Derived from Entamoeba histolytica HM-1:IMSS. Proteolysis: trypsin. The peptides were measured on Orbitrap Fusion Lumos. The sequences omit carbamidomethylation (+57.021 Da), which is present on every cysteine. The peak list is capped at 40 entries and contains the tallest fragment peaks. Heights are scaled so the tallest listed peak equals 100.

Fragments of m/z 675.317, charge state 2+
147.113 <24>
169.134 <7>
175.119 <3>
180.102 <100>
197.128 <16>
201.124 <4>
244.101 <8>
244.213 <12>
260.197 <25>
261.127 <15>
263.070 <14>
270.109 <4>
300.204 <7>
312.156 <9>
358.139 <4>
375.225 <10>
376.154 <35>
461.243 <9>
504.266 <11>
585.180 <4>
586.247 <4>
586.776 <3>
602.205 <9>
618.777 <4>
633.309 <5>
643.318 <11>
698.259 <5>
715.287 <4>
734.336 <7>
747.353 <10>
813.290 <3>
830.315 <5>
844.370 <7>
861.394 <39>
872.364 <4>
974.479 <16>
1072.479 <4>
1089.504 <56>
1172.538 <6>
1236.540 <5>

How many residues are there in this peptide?
It has 11 residues.

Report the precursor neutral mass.
Evaluating 2 × (m/z − 1.00728) gives 1348.619 Da.

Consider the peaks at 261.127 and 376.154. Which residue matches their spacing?
That is a gap of 115.027, so it matches aspartate (D) (residue mass 115.027).

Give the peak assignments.
147.113 y1 | 260.197 y2 | 375.225 y3 | 504.266 y4 | 633.309 y5 | 747.353 y6 | 861.394 y7 | 974.479 y8 | 1089.504 y9 | 1236.540 y10 | 618.777 y10²⁺ | 261.127 b2 | 376.154 b3 | 844.370 y7-NH3 | 1072.479 y9-NH3 | 1172.538 y10-CH4SO | 586.776 y10-CH4SO²⁺ | 197.128 b2-CH4SO | 312.156 b3-CH4SO | 643.318 precursor-CH4SO²⁺ | 263.070 internal M[+15.9949]D | 358.139 internal NNE

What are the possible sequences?
LM[+15.9949]DINNEEDIK
Conf.: 0.99
Other possibilities: none close